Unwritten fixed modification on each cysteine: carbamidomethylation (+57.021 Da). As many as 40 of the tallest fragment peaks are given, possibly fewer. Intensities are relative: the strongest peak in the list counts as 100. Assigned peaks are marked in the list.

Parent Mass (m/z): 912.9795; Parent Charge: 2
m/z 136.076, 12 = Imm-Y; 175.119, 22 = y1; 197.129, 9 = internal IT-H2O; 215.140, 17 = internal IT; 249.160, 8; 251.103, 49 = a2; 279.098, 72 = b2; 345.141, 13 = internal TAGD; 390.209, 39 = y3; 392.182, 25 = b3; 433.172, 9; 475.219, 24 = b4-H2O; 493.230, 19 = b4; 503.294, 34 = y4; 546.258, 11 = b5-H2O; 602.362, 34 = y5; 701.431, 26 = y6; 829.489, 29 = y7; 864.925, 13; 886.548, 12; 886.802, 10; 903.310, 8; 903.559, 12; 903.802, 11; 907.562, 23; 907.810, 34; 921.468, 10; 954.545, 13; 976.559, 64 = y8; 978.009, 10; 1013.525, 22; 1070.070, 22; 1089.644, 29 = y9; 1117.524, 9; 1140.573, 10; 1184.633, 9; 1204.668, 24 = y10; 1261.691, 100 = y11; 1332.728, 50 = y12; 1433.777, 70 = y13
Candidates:
#1 DYITAGDIFQVVLSQR, 99%
Mods: none; Elemental formula: C82H129N21O26; Calculated mass: 1823.9418 Da; Precursor error: +1.5 ppm; Intensity explained: 76%; Source protein: Anthranilate synthase component 1 (trpE, P20170); Protein's organism: Synechocystis sp.; Residues whose order the peaks leave open: D1-Y2, S14-Q15

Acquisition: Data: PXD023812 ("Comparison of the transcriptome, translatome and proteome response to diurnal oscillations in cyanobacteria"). Species of origin: Synechocystis sp. PCC 6803 substr. GT-I. Sample conditions: strain: PCC 6803 substrain GT-I; material: cells; medium: BG-11; setting: turbidostat photobioreactor, artificial day-night light regime, 7% CO2. Digestion: trypsin. Instrument and fragmentation method: Q Exactive HF, HCD.